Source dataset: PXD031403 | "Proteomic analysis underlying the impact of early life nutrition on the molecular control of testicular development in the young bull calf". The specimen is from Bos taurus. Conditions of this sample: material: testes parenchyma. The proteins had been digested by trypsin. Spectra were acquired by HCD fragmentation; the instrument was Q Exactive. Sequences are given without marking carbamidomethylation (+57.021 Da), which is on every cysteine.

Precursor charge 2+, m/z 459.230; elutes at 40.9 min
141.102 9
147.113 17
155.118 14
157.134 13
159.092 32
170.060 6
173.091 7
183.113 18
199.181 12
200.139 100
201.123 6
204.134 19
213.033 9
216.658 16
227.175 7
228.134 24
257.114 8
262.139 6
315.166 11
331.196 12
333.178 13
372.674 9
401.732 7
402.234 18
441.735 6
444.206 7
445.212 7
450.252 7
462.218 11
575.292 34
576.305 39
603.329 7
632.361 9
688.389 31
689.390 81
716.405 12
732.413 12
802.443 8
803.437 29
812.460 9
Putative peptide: GVWPM(+15.99)PSK (90%)
Molecular formula: C42H64N10O11S | Theoretical neutral mass: 916.4477 Da | Share of listed intensity explained: 15% | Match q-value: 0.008 | Protein: Palmitoyl-protein thioesterase ABHD10, mitochondrial (ABHD10, Q5E9H9) | Residues: 201-208 | Observed mass: 916.445 Da | Order not fixed by the main ion series: G1-W3, P4-M5, P6-S7
Identified fragments: 147.113 [y1], 159.092 [immonium W], 331.196 [y3], 372.674 [y6-NH3(2+)], 575.292 [y5]